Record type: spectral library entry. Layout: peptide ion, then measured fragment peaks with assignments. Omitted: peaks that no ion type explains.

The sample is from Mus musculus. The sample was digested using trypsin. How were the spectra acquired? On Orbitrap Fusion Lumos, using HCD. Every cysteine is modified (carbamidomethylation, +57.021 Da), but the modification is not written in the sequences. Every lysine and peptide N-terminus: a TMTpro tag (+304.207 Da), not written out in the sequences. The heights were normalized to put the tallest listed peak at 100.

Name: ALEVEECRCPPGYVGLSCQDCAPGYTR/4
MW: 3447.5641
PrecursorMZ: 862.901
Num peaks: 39
136.076 19 immonium Y
155.081 4 int(PG)
175.119 13 y1
244.094 5 int(QD)
248.070 10 int(SC)
258.145 4 int(GLS)
276.166 13 y2
289.096 6 int(CQ)
297.156 7 y5 2+
305.214 5 intact tag
318.145 7 int(PGY)
376.252 10 b1
404.125 7 int(CQD)
489.336 5 b2
496.252 8 y4
514.266 4 int(PPGYV)
576.277 8 y5-NH3
593.305 100 y5
618.377 19 b3
646.335 16 b8 2+
664.342 24 y6
717.448 8 b4
726.352 36 b9 2+
774.878 11 b10 2+
824.373 44 y7
846.490 6 b5
851.915 76 b12 2+
933.447 88 b13 2+
939.401 36 y8
975.525 6 b6
982.983 22 b14 2+
1011.492 75 b15 2+
1050.433 8 y9-NH3
1067.455 22 y9
1068.032 17 b16 2+
1102.544 7 b17-H2O 2+
1227.482 14 y10
1314.517 27 y11
1484.626 8 y13
Chance of being right: 99%

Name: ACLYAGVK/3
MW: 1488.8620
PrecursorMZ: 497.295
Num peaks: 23
136.076 100 immonium Y
157.097 1 int(GV)
207.113 4 int(YA-CO)
235.108 3 int(YA)
275.698 2 y2 2+
292.130 3 int(YAG)
305.215 7 intact tag
348.257 2 a1
376.252 19 b1
434.294 1 y1-NH3
451.321 87 y1
508.288 7 a2
536.283 81 b2
550.389 13 y2
607.411 46 y3
621.372 18 a3
649.367 89 b3
678.448 22 y4
784.435 5 a4
812.431 16 b4
841.509 2 y5
883.467 4 b5
940.490 11 b6
Chance of being right: 99%

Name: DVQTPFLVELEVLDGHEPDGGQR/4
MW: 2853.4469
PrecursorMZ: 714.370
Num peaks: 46
101.071 9 immonium Q
110.071 8 immonium H
120.081 10 immonium F
175.119 7 y1
185.165 11 int(LV-CO)
201.123 11 int(VE-CO)
213.160 9 int(LV)
215.139 10 int(EL-CO)
217.134 47 int(PF-CO)
229.118 21 int(VE)
243.134 19 int(EL)
245.129 49 int(PF)
342.203 21 int(LVE)
358.213 31 int(PFL)
372.177 12 int(ELE)
417.221 70 y4
420.242 70 b1
457.282 9 int(PFLV)
471.246 13 int(VELE)
491.316 10 a2
519.310 64 b2
534.230 9 y10 2+
586.324 9 int(PFLVE)
590.772 12 y11 2+
619.373 9 a3
629.301 92 y6
640.306 13 y12 2+
647.369 100 b3
704.826 7 y13 2+
720.424 11 a4
730.406 29 b4-H2O
748.417 75 b4
758.344 28 y7
761.369 16 y14 2+
816.887 7 y15-H2O 2+
825.893 13 y15 2+
875.426 15 y16 2+
895.403 15 y8
931.968 8 y17 2+
952.424 58 y9
992.538 21 b6
1067.451 43 y10
1180.536 38 y11
1279.606 18 y12
1408.647 11 y13
1650.778 7 y15
Chance of being right: 99%

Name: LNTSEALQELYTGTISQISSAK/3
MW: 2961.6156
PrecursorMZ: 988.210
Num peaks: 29
136.076 18 immonium Y
216.099 11 int(NT)
242.114 10 int(TGT-H2O)
242.150 14 int(LQ)
258.109 29 int(QE)
260.126 7 int(TGT)
305.215 14 intact tag
313.187 10 int(ALQ)
371.192 16 int(LQE)
418.299 17 b1
442.230 11 int(EALQ)
451.319 69 y1
522.358 37 y2
532.343 15 b2
609.388 35 y3
633.388 20 b3
696.421 91 y4
720.419 11 b4
809.504 33 y5
849.466 48 b5
920.500 100 b6
937.562 9 y6
1024.594 42 y7
1033.585 73 b7
1161.643 20 b8
1162.643 21 b8 iso1
1290.684 39 b9
1403.766 11 b10
1404.771 11 b10 iso1
Chance of being right: 99%

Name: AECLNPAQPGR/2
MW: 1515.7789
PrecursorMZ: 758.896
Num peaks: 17
158.093 16 y1-NH3
175.119 67 y1
297.156 43 int(PAQ)
305.215 47 intact tag
312.167 75 y3-NH3
329.193 100 y3
348.257 43 a1
376.251 52 b1
505.295 39 b2
608.319 16 y6-NH3
625.343 78 y6
665.327 41 b3
722.360 19 y7-NH3
739.387 24 y7
778.413 35 b4
892.454 95 b5
1012.505 23 y9
Chance of being right: 99%